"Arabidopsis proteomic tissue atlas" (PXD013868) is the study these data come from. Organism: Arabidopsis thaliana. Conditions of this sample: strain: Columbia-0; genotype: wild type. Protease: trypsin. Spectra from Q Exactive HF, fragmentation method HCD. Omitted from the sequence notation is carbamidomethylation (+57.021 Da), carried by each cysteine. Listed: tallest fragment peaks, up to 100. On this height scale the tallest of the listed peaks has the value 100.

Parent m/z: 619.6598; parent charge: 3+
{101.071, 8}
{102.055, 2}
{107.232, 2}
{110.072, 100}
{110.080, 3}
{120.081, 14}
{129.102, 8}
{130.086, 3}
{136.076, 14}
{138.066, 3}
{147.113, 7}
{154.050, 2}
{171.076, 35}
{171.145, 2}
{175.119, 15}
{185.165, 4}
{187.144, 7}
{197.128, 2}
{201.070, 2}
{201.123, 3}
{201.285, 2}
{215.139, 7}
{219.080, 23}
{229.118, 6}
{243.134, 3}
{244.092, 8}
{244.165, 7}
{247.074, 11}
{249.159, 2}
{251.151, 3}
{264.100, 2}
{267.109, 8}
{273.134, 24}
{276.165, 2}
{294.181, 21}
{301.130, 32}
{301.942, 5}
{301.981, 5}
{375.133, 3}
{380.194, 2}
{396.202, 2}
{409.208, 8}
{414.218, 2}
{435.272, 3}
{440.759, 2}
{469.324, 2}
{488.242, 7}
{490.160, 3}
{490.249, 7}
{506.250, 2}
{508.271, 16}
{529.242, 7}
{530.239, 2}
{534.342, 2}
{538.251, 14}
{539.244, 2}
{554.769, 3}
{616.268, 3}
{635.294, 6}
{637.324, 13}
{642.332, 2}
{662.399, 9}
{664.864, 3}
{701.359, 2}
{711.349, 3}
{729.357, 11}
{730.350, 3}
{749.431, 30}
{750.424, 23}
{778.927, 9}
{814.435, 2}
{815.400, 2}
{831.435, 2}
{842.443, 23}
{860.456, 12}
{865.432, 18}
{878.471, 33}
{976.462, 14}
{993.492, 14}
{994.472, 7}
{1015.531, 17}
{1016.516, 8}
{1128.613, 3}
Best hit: HYLDSLLHESGAVLFR
Match confidence: firm, 99%
Not ruled out: none found
Modifications: none
Monoisotopic mass: 1855.9581 Da
Precursor error: -0.3 ppm
Intensity explained: 55%
Observed mass: 1855.958 Da
Order not shown by the fragments: G11-A12, L14-F15
Peaks accounted for: 175.12 (y1), 435.27 (y3), 534.34 (y4), 662.40 (y6), 749.43 (y7), 878.47 (y8), 1015.53 (y9), 508.27 (y9^2), 1128.61 (y10), 664.86 (y12^2), 778.93 (y14^2), 860.46 (y15^2), 301.13 (b2), 414.22 (b3), 529.24 (b4), 616.27 (b5), 729.36 (b6), 842.44 (b7), 490.25 (b8^2), 554.77 (b9^2), 396.20 (b3-18), 711.35 (b6-18), 273.13 (a2), 701.36 (a6), 201.12 (internal-SL), 229.12 (internal-LD), 251.15 (internal-LH), 267.11 (internal-HE), 380.19 (internal-LHE), 102.06 (immonium E), 110.07 (immonium H), 120.08 (immonium F), 136.08 (immonium Y)
Probably co-isolated: NMEDLVEDFK (2+, m/z 620.28): 147.11 (y1), 294.18 (y2), 375.13 (b3), 409.21 (y3), 490.16 (b4), 538.25 (y4), 637.32 (y5), 865.43 (y7), 994.47 (y8)